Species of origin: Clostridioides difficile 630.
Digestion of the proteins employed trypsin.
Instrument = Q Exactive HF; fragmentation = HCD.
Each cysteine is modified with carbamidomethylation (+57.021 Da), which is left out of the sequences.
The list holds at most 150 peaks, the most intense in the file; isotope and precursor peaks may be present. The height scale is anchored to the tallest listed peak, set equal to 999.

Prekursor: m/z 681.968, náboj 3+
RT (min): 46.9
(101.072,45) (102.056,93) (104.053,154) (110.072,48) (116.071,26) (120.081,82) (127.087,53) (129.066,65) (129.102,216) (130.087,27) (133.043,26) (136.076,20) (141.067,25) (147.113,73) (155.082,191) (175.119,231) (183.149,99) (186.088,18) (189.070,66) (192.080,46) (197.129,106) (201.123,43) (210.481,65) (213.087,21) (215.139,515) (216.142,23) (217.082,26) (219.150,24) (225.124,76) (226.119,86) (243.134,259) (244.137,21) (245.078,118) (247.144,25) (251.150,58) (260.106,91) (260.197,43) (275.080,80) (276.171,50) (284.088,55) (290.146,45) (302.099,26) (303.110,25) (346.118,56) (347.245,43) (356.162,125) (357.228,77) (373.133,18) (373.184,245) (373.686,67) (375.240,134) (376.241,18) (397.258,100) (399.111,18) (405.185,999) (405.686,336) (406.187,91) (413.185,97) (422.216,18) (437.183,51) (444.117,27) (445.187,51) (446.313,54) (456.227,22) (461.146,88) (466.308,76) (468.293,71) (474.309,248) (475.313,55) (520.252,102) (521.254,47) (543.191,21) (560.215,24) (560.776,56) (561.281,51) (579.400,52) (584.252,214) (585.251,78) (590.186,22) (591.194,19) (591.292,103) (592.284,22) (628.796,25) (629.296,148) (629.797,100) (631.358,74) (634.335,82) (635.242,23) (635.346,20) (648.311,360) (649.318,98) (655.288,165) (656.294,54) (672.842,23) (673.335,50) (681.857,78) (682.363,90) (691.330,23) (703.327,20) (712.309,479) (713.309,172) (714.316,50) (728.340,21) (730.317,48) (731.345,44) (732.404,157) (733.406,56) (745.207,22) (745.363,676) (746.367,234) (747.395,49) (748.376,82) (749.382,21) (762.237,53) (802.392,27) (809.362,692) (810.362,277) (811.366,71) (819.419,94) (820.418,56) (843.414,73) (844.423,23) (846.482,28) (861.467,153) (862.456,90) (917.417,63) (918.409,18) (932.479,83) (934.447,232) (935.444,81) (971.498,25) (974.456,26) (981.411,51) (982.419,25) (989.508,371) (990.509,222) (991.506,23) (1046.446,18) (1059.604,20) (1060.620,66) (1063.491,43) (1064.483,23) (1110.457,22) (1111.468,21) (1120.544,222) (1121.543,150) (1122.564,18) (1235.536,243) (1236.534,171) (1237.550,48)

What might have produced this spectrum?
KFVVCNADEGDPGAFM(ox)DR
Probability: 99%

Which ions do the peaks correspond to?
y1: 175.119
y2: 290.146
y3: 437.183
y4: 584.252
y5: 655.288
y6: 712.309
y7: 809.362
y7 2+: 405.185
y9: 981.411
y10: 1110.457
b2: 276.171
b3: 375.240
b4: 474.309
b5: 634.335
b6: 748.376
b7: 819.419
b8: 934.447
b9: 1063.491
b11: 1235.536
y3-CH4SO: 373.184
y4-CH4SO: 520.252
y5-CH4SO: 591.292
y6-CH4SO: 648.311
y7-CH4SO: 745.363
b3-H2O: 357.228
b7-NH3: 802.392
b8-NH3: 917.417
a3: 347.245
a4: 446.313
int. PGA: 226.119
int. DEG-H2O: 284.088
int. DEG: 302.099
int. CNA: 346.118
int. VCNA: 445.187
int. CNAD: 461.146
Imm-E: 102.056
Imm-M: 104.053
Imm-F: 120.081
Imm-C(cam): 133.043
b3 isotope: 376.241
y7 2+ isotope: 405.686
y7 2+ 2nd isotope: 406.187
b4 isotope: 475.313
y4-CH4SO isotope: 521.254
y4 isotope: 585.251
y6-CH4SO isotope: 649.318
y5 isotope: 656.294
y6 isotope: 713.309
y6 2nd isotope: 714.316
y7-CH4SO isotope: 746.367
b6 isotope: 749.382
y7 isotope: 810.362
y7 2nd isotope: 811.366
b7 isotope: 820.418
b8 isotope: 935.444
y9 isotope: 982.419
y10 isotope: 1111.468
b11 isotope: 1236.534
Another precursor seems to contribute: ELMGAETYAHLK (2+), giving y1 147.113, b2 243.134, y2 260.197, y3 397.258, y4 468.293, y5 631.358, y6 732.404, y8 932.479, y9 989.508, y10 1120.544